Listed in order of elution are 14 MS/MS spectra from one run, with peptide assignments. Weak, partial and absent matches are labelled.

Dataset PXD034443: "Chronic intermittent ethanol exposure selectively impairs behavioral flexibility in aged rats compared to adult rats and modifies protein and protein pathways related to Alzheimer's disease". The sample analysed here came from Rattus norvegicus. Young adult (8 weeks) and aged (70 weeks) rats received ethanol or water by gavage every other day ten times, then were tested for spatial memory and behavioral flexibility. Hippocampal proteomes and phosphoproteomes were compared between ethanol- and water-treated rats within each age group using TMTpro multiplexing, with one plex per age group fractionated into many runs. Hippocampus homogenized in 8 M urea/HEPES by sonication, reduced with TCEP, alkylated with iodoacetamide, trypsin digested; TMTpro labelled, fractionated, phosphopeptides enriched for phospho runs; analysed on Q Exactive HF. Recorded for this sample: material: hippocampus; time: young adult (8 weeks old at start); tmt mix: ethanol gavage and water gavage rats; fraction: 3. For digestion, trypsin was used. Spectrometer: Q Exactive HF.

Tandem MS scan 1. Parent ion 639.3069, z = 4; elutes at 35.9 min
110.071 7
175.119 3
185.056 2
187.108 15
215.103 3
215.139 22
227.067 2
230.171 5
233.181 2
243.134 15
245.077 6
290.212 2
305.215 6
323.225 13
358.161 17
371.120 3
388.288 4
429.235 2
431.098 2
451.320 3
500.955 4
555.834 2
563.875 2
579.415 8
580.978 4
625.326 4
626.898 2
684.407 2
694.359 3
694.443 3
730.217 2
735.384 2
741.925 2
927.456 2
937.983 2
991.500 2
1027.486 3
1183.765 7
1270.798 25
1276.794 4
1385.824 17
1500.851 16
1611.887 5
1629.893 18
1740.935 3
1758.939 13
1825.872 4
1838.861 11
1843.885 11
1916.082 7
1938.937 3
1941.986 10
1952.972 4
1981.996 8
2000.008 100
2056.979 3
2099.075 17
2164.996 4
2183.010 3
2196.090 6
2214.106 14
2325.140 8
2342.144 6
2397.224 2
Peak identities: -
Top candidate: no confident match
Neutral mass: 2553.198 Da

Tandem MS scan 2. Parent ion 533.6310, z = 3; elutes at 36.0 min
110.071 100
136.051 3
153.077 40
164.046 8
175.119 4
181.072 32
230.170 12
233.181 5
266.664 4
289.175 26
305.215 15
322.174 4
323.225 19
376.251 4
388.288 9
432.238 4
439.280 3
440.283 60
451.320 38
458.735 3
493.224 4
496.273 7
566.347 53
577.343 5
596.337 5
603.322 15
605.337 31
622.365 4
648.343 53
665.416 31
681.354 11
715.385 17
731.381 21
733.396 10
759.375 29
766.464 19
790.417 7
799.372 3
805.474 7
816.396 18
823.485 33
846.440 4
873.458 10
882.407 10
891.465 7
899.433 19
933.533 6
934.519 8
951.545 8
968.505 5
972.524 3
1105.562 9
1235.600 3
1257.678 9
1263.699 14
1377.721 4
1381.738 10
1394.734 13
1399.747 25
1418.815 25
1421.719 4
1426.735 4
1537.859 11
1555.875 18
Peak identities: -
Top candidate: no confident match
Neutral mass: 1597.871 Da

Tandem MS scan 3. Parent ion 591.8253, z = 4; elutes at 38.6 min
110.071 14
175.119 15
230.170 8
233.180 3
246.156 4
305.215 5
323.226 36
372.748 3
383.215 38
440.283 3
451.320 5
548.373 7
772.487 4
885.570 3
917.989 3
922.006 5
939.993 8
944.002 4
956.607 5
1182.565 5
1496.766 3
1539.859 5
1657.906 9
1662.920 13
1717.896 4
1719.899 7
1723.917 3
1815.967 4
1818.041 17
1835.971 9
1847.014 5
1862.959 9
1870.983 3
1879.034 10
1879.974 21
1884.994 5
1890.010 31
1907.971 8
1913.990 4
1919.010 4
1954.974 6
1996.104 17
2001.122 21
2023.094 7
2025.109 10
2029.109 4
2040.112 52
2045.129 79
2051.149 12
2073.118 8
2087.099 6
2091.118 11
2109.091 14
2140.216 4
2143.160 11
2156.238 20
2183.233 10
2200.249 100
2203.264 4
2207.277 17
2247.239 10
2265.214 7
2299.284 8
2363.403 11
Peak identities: -
Top candidate: no confident match
Neutral mass: 2363.272 Da

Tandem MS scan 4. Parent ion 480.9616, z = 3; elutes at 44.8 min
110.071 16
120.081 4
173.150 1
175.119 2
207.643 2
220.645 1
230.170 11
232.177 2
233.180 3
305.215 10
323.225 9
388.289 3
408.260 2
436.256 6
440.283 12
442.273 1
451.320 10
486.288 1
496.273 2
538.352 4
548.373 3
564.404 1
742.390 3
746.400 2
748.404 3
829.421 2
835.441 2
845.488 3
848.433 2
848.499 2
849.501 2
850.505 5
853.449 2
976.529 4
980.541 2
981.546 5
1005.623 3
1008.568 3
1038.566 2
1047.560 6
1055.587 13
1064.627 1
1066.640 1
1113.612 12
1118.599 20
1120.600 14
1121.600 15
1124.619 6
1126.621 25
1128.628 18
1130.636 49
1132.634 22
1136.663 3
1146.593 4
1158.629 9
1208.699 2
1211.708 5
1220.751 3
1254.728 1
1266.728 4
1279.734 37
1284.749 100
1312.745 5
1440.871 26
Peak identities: -
Top candidate: none found
Neutral mass: 1439.863 Da

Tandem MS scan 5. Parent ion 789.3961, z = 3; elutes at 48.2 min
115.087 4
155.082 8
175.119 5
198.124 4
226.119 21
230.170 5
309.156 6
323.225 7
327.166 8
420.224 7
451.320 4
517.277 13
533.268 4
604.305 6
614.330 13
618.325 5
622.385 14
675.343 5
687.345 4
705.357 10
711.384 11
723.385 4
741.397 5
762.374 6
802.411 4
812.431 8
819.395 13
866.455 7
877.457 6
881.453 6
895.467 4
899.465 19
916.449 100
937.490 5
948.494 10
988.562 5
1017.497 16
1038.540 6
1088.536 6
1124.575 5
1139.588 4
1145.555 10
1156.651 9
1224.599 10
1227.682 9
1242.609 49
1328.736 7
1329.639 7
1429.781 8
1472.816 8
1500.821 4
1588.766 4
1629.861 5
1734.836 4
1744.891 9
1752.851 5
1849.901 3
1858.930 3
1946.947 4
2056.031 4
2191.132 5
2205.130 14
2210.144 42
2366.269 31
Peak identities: -
Top candidate: no confident match
Neutral mass: 2365.166 Da

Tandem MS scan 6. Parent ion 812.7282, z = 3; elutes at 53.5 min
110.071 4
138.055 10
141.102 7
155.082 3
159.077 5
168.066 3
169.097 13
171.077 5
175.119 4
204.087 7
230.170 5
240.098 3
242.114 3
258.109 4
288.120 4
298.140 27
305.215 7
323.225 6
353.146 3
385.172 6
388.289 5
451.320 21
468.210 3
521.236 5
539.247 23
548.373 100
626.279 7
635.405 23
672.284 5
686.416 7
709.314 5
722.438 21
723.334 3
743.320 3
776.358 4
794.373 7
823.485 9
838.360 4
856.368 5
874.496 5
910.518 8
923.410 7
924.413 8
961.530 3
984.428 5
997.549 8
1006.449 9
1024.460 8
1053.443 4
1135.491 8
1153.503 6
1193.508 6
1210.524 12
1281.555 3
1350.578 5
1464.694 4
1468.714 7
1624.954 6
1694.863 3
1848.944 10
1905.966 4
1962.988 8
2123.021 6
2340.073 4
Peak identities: -
Top candidate: no peptide assigned
Neutral mass: 2435.163 Da

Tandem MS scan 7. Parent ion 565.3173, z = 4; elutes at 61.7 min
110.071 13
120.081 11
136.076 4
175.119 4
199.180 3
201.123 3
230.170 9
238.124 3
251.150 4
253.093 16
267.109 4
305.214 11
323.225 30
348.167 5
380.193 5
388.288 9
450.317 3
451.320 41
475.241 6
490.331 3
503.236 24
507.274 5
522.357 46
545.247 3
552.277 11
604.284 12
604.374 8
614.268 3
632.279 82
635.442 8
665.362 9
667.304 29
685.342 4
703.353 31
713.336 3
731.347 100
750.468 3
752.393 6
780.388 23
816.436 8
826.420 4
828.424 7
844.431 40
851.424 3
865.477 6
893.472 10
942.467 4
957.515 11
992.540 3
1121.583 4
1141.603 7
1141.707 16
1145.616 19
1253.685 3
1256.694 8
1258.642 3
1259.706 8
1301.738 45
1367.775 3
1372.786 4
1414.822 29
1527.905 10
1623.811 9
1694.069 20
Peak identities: -
Top candidate: unknown
Neutral mass: 2257.240 Da

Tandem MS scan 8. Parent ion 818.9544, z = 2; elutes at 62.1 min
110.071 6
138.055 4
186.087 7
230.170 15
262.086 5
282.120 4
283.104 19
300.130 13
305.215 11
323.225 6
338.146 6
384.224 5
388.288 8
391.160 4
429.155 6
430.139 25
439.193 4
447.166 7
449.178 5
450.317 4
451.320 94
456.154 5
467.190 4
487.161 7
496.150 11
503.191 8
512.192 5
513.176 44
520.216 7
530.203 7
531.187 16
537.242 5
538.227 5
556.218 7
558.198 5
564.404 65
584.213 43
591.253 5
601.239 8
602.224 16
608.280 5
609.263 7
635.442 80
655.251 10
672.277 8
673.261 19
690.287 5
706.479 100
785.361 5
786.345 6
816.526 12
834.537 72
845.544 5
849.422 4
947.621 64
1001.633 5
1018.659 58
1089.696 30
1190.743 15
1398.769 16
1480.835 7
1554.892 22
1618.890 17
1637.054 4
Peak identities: -
Top candidate: no confident match
Neutral mass: 1635.894 Da

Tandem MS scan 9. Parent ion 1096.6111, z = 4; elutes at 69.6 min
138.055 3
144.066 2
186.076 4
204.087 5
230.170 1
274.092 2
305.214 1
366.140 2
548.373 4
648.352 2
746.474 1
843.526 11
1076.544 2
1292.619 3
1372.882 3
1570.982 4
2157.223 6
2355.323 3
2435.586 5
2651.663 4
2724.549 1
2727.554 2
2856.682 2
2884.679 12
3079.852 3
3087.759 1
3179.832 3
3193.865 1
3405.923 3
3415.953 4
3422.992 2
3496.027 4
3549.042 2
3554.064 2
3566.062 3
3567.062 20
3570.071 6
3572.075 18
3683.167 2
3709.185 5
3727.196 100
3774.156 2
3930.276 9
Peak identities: -
Top candidate: none found
Neutral mass: 4382.415 Da

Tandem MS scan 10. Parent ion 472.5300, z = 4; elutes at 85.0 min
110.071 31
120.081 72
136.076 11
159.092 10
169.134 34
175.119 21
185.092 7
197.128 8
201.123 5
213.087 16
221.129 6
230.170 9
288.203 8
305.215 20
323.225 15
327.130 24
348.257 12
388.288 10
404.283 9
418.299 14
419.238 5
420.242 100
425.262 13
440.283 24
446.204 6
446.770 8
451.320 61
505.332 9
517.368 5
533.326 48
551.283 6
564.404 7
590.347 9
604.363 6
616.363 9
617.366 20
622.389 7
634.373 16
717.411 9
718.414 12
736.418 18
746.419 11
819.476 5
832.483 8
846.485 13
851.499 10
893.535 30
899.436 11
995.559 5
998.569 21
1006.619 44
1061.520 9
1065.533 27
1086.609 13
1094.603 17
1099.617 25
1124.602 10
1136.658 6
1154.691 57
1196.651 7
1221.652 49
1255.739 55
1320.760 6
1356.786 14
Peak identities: -
Top candidate: unassigned
Neutral mass: 1886.091 Da

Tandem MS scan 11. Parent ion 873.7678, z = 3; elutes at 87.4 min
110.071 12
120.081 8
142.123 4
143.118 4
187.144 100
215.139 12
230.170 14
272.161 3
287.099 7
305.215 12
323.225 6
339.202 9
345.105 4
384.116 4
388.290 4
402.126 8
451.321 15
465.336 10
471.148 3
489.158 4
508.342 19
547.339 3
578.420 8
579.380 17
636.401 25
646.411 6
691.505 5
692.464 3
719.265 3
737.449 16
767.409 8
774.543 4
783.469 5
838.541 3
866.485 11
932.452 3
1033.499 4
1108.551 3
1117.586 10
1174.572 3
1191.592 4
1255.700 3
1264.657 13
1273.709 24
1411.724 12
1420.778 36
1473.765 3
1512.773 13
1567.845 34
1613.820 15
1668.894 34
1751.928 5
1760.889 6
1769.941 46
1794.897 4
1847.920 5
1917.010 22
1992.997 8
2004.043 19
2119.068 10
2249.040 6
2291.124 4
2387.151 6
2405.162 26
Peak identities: -
Top candidate: not identified
Neutral mass: 2618.282 Da

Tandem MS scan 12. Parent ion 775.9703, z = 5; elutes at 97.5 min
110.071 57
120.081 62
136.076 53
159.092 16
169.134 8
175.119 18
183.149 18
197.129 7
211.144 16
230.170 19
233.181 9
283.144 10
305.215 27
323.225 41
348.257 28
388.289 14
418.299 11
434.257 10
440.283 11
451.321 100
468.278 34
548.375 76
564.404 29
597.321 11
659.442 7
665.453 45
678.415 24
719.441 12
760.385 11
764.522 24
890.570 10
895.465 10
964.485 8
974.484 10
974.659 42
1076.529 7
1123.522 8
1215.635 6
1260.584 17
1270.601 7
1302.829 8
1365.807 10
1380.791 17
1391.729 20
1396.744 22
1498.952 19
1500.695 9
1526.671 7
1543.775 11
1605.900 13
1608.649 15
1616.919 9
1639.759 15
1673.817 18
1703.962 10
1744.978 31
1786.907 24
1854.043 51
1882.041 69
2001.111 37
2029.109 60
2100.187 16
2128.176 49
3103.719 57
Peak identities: -
Top candidate: none found
Neutral mass: 3874.815 Da

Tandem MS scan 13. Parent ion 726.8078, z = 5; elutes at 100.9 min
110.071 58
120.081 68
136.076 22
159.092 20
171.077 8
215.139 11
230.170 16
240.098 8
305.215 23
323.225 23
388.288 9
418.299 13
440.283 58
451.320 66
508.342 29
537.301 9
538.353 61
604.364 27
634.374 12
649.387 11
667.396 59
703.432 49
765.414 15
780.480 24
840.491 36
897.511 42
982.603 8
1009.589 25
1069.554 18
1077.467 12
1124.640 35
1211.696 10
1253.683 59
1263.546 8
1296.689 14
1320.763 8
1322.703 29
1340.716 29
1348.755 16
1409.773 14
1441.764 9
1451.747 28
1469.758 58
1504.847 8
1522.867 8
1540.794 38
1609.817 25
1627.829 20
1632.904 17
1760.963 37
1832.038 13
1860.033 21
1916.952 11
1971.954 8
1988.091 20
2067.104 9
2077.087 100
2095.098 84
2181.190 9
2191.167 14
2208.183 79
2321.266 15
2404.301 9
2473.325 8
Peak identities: -
Top candidate: not identified
Neutral mass: 3629.003 Da

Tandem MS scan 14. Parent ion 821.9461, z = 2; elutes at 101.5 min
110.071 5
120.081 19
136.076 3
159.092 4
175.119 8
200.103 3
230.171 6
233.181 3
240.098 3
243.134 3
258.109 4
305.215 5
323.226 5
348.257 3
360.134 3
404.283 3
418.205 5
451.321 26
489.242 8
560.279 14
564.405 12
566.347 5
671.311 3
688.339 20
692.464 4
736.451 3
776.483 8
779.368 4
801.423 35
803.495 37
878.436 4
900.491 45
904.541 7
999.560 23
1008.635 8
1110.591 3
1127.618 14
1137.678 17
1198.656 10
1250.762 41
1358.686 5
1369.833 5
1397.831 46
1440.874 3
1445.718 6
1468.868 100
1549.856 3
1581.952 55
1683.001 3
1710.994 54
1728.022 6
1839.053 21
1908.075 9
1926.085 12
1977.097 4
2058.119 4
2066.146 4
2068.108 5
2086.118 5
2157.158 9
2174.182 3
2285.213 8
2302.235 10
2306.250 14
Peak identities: -
Top candidate: no reliable match
Neutral mass: 1641.878 Da